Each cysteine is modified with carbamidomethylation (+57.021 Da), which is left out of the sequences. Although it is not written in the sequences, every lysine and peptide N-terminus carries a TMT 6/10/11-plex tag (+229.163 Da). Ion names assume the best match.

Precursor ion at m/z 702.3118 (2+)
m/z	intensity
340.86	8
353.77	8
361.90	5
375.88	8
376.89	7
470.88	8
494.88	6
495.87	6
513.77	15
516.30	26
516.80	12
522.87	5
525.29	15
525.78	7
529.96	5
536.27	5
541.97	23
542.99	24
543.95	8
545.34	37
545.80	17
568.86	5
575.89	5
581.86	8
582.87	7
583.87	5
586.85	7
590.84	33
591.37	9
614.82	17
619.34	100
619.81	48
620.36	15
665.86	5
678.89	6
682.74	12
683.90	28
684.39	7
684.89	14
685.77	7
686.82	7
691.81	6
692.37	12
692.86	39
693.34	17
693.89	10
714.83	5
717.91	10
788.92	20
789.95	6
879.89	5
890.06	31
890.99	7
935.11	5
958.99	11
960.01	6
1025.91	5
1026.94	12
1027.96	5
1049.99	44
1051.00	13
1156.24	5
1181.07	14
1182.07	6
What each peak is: y3+ at 353.77, y4+ at 513.77, y5+ at 614.82, y9+ at 1026.94, b4+ at 717.91, b5+ at 788.92, b6+ at 890.06, b7+ at 1049.99, b8+ at 1181.07, y4-H2O+ at 495.87, p-H2O++ at 692.86, b5+ isotope at 789.95, b6+ isotope at 890.99, y9+ isotope at 1027.96, b7+ isotope at 1051.00, b8+ isotope at 1182.07
Best match: FPDEATCMGF
Match probability: 98%
Error: -0.7 ppm; Bond coverage: 6 of 9; Measured neutral mass: 1402.609 Da; Peptide ends: one end was not made by the enzyme; Order taken from the database: P2-E4, G9-F10

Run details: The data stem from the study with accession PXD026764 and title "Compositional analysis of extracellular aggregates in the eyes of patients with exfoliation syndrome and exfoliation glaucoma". The biological material was derived from Homo sapiens. Proteolysis was carried out with trypsin. Data were collected with CID fragmentation on Orbitrap Fusion. MS2 resolution: low (0.5 m/z tolerance).